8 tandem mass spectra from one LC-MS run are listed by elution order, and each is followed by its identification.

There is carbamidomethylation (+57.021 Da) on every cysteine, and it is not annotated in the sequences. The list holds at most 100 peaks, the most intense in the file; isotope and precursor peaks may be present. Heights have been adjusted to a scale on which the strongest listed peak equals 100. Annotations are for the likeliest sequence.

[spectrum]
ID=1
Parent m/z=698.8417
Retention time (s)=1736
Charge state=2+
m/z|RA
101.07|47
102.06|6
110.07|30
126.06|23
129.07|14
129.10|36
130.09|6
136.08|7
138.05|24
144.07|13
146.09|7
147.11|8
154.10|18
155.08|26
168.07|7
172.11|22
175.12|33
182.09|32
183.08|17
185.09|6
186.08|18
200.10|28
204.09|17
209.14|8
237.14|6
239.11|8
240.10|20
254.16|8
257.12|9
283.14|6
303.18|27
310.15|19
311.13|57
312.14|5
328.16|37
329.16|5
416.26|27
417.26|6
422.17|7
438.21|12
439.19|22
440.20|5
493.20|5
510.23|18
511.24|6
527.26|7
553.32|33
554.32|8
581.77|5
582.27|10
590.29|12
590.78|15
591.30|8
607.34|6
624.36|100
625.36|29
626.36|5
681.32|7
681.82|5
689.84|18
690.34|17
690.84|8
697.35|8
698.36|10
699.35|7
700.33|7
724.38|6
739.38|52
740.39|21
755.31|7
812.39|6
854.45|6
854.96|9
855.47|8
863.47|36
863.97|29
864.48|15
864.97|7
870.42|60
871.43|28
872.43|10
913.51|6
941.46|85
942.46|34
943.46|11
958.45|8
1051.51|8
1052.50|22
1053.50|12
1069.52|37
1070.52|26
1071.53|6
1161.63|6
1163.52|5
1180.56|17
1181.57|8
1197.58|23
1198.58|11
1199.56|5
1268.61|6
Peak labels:
101.07 → a1+
110.07 → imm. H
172.11 → a2+
175.12 → y1+
182.09 → b2-H2O+
183.08 → b2-NH3+
200.10 → b2+
257.12 → internal QQ
303.18 → y2+
310.15 → b3-H2O+
311.13 → b3-NH3+
312.14 → b3-NH3+ M+1
328.16 → b3+
329.16 → b3+ M+1
416.26 → y3+
417.26 → y3+ M+1
438.21 → b4-H2O+
439.19 → b4-NH3+
440.20 → b4-NH3+ M+1
510.23 → b5-NH3+
511.24 → b5-NH3+ M+1
527.26 → b5+
553.32 → y4+
554.32 → y4+ M+1
590.29 → y10-H2O++
590.78 → y10-NH3++
607.34 → y5-NH3+
624.36 → y5+
625.36 → y5+ M+1
626.36 → y5+ M+2
689.84 → p-H2O++
690.34 → p-H2O++ M+1
690.84 → p-H2O++ M+2
739.38 → y6+
740.39 → y6+ M+1
870.42 → y7+
871.43 → y7+ M+1
872.43 → y7+ M+2
941.46 → y8+
942.46 → y8+ M+1
943.46 → y8+ M+2
1051.51 → y9-H2O+
1052.50 → y9-NH3+
1053.50 → y9-NH3+ M+1
1069.52 → y9+
1070.52 → y9+ M+1
1071.53 → y9+ M+2
1180.56 → y10-NH3+
1181.57 → y10-NH3+ M+1
1197.58 → y10+
1198.58 → y10+ M+1
1268.61 → y11+
ID: QAQQAMDAHLQR
Certainty: 99%
Share of listed intensity explained: 69% | Residues the ladder does not order: none

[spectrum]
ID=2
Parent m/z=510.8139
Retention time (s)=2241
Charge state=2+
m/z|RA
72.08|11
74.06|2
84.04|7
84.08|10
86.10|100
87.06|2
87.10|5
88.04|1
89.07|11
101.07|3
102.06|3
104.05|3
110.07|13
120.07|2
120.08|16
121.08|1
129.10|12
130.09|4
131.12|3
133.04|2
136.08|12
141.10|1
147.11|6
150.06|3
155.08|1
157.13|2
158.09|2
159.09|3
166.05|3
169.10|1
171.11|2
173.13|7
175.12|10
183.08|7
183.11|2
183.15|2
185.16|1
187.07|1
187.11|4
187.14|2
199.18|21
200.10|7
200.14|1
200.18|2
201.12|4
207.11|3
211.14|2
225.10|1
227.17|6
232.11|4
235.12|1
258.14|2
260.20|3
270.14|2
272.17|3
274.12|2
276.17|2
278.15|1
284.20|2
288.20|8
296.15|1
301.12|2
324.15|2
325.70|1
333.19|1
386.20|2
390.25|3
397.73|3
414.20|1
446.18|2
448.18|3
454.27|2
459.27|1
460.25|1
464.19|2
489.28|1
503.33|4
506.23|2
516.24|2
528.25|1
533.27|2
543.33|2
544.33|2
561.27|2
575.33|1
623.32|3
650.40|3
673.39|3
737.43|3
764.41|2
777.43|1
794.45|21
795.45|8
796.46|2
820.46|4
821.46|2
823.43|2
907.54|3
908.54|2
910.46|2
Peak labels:
84.08 → imm. K-NH3
86.10 → imm. L/I
87.10 → imm. L/I M+1
120.08 → imm. F
121.08 → imm. F M+1
158.09 → y1-NH3+
171.11 → internal LG
173.13 → internal LS-CO
175.12 → y1+
183.11 → internal LS-H2O
199.18 → a2+
200.18 → a2+ M+1
201.12 → internal LS
227.17 → b2+
258.14 → internal LGS
284.20 → b3+
325.70 → y5++
390.25 → y3+
397.73 → y7++
454.27 → y8++
503.33 → y4+
650.40 → y5+
737.43 → y6+
794.45 → y7+
795.45 → y7+ M+1
796.46 → y7+ M+2
907.54 → y8+
ID: LLGSFLSKR
Certainty: 99%
Share of listed intensity explained: 52% | Residues the ladder does not order: S7-K8

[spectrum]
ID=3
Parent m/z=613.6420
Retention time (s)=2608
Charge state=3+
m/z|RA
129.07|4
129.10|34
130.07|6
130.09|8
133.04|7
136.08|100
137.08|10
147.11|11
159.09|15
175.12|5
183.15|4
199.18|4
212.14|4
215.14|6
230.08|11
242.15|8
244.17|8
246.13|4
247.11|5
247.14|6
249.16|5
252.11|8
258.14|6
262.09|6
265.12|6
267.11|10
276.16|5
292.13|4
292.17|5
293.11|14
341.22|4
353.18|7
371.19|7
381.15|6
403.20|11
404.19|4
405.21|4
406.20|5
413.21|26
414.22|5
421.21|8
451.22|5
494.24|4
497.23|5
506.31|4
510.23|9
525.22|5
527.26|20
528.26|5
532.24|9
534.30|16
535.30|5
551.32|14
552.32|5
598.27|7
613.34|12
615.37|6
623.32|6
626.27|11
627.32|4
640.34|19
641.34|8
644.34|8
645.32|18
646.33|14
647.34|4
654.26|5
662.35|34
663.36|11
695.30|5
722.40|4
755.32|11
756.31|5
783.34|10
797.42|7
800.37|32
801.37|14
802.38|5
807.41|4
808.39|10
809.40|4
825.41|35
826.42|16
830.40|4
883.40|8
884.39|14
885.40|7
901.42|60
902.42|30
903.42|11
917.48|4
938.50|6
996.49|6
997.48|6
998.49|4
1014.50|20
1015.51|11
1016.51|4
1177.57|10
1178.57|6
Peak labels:
129.10 → y1-H2O+
130.09 → y1-NH3+
133.04 → imm. C(cam)
136.08 → imm. Y
137.08 → imm. Y M+1
147.11 → y1+
215.14 → internal LT
242.15 → internal LQ
252.11 → internal NH
258.14 → y2-H2O+
262.09 → internal TC
265.12 → internal YE-CO
267.11 → internal HE
276.16 → y2+
292.13 → internal QY
292.17 → b2+
293.11 → internal YE
353.18 → internal ELQ-H2O
371.19 → internal ELQ
381.15 → internal NHE
403.20 → b3-H2O+
405.21 → internal LQY
406.20 → internal YEL
413.21 → y3+
414.22 → y3+ M+1
421.21 → b3+
451.22 → y7++
494.24 → internal LNHE
510.23 → y4-NH3+
525.22 → internal CLNH
527.26 → y4+
528.26 → y4+ M+1
623.32 → y5-NH3+
640.34 → y5+
641.34 → y5+ M+1
644.34 → b5-H2O+
645.32 → b5-NH3+
662.35 → b5+
663.36 → b5+ M+1
783.34 → y6-NH3+
797.42 → a6+
800.37 → y6+
801.37 → y6+ M+1
802.38 → y6+ M+2
808.39 → b6-NH3+
809.40 → b6-NH3+ M+1
825.41 → b6+
826.42 → b6+ M+1
883.40 → y7-H2O+
884.39 → y7-NH3+
885.40 → y7-NH3+ M+1
901.42 → y7+
902.42 → y7+ M+1
903.42 → y7+ M+2
938.50 → b7+
996.49 → y8-H2O+
997.48 → y8-H2O+ M+1
998.49 → y8-H2O+ M+2
1014.50 → y8+
1015.51 → y8+ M+1
1016.51 → y8+ M+2
1177.57 → y9+
1178.57 → y9+ M+1
ID: KYELQYLTCLNHEK
Certainty: 99%
Share of listed intensity explained: 77% | Residues the ladder does not order: K1-Y2, L4-Q5

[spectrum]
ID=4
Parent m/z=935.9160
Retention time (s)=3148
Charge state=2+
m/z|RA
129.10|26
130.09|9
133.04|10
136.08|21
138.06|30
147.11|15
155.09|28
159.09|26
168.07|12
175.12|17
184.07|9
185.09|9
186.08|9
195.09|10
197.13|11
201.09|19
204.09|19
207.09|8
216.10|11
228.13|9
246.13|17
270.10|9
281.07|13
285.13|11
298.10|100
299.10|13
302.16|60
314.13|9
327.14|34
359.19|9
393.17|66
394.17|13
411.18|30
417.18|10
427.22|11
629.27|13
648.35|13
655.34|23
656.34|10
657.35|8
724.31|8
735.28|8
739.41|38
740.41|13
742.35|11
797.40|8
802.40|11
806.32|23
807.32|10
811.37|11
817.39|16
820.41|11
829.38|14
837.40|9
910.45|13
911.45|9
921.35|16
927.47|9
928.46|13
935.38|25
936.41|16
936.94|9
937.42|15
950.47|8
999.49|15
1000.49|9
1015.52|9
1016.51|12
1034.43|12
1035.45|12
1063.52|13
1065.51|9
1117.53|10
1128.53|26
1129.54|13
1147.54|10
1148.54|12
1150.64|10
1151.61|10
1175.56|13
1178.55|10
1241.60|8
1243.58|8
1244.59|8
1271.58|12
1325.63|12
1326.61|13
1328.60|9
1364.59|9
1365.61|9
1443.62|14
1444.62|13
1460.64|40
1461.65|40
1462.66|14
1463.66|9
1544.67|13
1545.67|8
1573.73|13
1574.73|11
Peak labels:
133.04 → imm. C(cam)
270.10 → a2+
298.10 → b2+
299.10 → b2+ M+1
314.13 → internal PSE
327.14 → y3+
393.17 → b3-H2O+
394.17 → b3-H2O+ M+1
411.18 → b3+
427.22 → internal LPSE
724.31 → b6+
735.28 → y6+
806.32 → y7+
807.32 → y7+ M+1
837.40 → b7+
921.35 → y8+
950.47 → b8+
1034.43 → y9+
1065.51 → b9+
1443.62 → y13-NH3+
1444.62 → y13-NH3+ M+1
1460.64 → y13+
1461.65 → y13+ M+1
1462.66 → y13+ M+2
1463.66 → y13+ M+3
1544.67 → b13+
1545.67 → b13+ M+1
1573.73 → y14+
1574.73 → y14+ M+1
ID: HCLPSELLDACTFHGN
Certainty: 99%
Share of listed intensity explained: 36% | Residues the ladder does not order: H1-C2, P4-E6, C11-F13, H14-N16

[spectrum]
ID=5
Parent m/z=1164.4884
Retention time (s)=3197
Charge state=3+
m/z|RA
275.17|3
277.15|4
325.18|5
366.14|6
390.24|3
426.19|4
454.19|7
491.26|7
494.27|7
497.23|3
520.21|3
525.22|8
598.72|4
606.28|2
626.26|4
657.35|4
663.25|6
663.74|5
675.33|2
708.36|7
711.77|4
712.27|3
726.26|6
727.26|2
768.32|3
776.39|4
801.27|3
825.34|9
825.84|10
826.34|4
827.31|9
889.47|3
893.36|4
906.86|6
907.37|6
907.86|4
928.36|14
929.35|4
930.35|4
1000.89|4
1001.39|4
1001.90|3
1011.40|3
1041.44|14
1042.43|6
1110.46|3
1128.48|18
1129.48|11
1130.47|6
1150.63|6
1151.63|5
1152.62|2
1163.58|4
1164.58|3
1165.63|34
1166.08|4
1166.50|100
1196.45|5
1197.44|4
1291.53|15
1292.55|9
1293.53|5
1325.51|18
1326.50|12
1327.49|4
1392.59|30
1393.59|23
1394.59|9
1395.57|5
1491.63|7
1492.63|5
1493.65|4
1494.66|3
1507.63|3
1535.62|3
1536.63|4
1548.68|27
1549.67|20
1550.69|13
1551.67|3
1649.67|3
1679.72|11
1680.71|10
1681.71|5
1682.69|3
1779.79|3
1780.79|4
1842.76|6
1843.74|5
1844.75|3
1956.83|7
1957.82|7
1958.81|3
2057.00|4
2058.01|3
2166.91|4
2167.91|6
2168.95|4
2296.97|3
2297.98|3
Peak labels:
325.18 → internal PIN
426.19 → a4+
454.19 → b4+
497.23 → a5+
525.22 → b5+
598.72 → b11++
626.26 → b6+
663.25 → b12++
663.74 → b12++ M+1
711.77 → b13++
712.27 → b13++ M+1
726.26 → y6+
727.26 → y6+ M+1
768.32 → b14++
825.34 → b15++
825.84 → b15++ M+1
826.34 → b15++ M+2
827.31 → y7+
906.86 → b16++
907.37 → b16++ M+1
907.86 → b16++ M+2
928.36 → y8+
1000.89 → b18++
1001.39 → b18++ M+1
1001.90 → b18++ M+2
1041.44 → y9+
1110.46 → y10-H2O+
1128.48 → y10+
1129.48 → y10+ M+1
1196.45 → b11+
1291.53 → y11+
1292.55 → y11+ M+1
1325.51 → b12+
1392.59 → y12+
1393.59 → y12+ M+1
1394.59 → y12+ M+2
1491.63 → y13+
1492.63 → y13+ M+1
1507.63 → a14+
1535.62 → b14+
1536.63 → b14+ M+1
1548.68 → y14+
1649.67 → b15+
1679.72 → y15+
1842.76 → y16+
1956.83 → y17+
ID: GCVHATSCGHEEPINYMGVTYSLTTSCCSGR
Certainty: 99%
Share of listed intensity explained: 49% | Residues the ladder does not order: G1-H4, S7-E11, S26-R31

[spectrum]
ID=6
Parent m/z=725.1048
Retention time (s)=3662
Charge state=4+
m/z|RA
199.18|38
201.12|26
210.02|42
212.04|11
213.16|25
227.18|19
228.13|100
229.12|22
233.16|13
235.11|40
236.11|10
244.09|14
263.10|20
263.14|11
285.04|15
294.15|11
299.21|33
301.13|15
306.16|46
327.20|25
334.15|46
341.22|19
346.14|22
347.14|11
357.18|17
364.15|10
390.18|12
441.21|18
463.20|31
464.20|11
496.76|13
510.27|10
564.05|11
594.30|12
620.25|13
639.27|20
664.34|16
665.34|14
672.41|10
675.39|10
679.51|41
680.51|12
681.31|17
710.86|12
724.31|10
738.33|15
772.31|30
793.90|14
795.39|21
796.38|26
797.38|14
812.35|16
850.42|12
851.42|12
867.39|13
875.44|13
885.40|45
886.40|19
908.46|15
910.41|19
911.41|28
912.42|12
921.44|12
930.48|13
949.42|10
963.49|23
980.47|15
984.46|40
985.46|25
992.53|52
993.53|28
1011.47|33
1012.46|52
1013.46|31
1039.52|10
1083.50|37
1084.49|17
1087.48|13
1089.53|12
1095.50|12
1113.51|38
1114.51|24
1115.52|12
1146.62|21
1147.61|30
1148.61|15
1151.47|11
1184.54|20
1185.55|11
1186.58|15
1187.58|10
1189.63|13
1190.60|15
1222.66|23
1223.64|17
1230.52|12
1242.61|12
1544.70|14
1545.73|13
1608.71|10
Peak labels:
228.13 → b3+
294.15 → y2+
299.21 → a4+
327.20 → b4+
390.18 → y3-CH4SO+
681.31 → y5+
812.35 → y6+
921.44 → y16-NH3++
949.42 → y7+
1151.47 → y9+
1608.71 → y14+
ID: VGAVIVEQDGAHLGLTSVSDHMNLCM(ox)K
Certainty: 90%
Share of listed intensity explained: 12% | Residues the ladder does not order: V1-A3, I5-L13, G14-V18, S19-D20, N23-C25, M26-K27

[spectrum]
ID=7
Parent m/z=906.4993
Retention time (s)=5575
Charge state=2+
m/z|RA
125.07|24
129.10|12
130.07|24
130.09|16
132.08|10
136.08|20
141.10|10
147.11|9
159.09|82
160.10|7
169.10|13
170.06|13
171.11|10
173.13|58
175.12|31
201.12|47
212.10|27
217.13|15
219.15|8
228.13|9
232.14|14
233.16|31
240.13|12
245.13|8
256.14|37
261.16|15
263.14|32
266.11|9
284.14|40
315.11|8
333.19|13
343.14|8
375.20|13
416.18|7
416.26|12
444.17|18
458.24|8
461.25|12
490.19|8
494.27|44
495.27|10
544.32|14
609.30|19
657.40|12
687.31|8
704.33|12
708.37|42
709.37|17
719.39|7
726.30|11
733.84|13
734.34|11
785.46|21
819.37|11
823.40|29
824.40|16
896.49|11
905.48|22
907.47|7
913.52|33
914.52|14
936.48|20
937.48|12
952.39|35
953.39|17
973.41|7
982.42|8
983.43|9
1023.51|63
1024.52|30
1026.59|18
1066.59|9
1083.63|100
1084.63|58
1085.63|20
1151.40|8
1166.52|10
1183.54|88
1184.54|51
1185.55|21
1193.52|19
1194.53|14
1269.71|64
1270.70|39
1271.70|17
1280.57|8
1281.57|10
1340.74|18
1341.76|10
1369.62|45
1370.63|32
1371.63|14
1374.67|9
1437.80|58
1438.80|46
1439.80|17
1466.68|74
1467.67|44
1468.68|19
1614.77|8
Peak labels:
159.09 → imm. W
160.10 → imm. W M+1
175.12 → y1+
233.16 → a2+
261.16 → b2+
375.20 → b3+
416.26 → y3+
544.32 → y4+
657.40 → y5+
719.39 → y12++
785.46 → y6+
896.49 → y7-NH3+
913.52 → y7+
914.52 → y7+ M+1
1026.59 → y8+
1066.59 → y9-NH3+
1083.63 → y9+
1084.63 → y9+ M+1
1085.63 → y9+ M+2
1269.71 → y10+
1270.70 → y10+ M+1
1271.70 → y10+ M+2
1340.74 → y11+
1437.80 → y12+
1438.80 → y12+ M+1
1439.80 → y12+ M+2
ID: FLNPAWGLQQLQQLR
Certainty: 99%
Share of listed intensity explained: 33% | Residues the ladder does not order: F1-L2, Q13-L14

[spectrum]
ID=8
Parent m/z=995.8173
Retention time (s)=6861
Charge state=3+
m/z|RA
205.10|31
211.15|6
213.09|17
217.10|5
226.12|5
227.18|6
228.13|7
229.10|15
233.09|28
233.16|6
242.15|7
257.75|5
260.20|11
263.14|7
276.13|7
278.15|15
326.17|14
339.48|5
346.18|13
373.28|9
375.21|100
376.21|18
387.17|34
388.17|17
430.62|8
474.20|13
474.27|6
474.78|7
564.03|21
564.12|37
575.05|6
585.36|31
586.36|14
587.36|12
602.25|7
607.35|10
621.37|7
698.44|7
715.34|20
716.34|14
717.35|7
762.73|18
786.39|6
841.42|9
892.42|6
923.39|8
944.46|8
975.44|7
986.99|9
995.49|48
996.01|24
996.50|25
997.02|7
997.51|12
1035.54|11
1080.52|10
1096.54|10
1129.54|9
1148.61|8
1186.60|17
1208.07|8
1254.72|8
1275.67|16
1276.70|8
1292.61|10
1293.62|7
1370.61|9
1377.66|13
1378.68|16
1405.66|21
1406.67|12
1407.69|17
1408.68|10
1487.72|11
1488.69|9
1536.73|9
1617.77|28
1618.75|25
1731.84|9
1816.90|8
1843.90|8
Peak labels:
205.10 → a2+
233.09 → b2+
278.15 → y2+
346.18 → b3+
375.21 → y3+
376.21 → y3+ M+1
474.27 → y4+
944.46 → b8+
1186.60 → b10+
1487.72 → b12+
ID: TMLFNIHSLEWDKELCEFFAVPMK
Certainty: 90%
Share of listed intensity explained: 22% | Residues the ladder does not order: T1-M2, F4-S8, L9-E10, W11-D12, K13-A20, M23-K24

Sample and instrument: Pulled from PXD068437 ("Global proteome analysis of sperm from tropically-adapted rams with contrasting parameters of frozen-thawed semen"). Species of origin: Ovis aries. The sample: strain: hair sheep. The digest was prepared with trypsin. MS used: Q Exactive Plus.